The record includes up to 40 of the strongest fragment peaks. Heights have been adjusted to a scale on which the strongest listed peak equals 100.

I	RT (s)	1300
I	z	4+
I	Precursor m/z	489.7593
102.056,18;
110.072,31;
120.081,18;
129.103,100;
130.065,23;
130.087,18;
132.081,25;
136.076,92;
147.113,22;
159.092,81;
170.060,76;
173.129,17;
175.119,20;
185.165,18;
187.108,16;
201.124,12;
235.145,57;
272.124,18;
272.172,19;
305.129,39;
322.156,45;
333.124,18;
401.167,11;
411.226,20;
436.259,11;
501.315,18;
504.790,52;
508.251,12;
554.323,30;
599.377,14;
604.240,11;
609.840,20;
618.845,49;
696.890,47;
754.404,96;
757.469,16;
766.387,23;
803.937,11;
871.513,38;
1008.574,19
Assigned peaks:
- 754.404: y13++
- 136.076: imm Y
- 159.092: imm W
- 504.790: y8++
- 618.845: y10++
- 696.890: y12++
- 322.156: a2
- 871.513: y7
- 110.072: imm H
- 554.323: y9++
- 609.840: y10-H2O++
- 175.119: y1
- 1008.574: y8
- 272.172: y2
- 501.315: y4
- 102.056: imm E
- 272.124: internal-VDG
- 757.469: y6
- 401.167: internal-DGVE
- 436.259: y7++
- 803.937: y14++
Best match: WYVDGVEVHNAK[Carbamidomethyl]TKPR [more likely than not]

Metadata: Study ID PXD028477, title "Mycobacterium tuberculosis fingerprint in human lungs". The study covers Homo sapiens and Mycobacterium tuberculosis H37Rv. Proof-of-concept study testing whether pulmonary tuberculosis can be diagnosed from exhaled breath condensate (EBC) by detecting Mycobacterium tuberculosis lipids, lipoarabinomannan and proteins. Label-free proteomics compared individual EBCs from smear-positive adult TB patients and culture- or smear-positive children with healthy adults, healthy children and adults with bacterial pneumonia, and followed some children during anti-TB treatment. Sample details: material: exhaled breath condensate; extract: total protein, trypsin digest. Enzyme used for proteolysis: trypsin. The instrument was Q Exactive HF-X.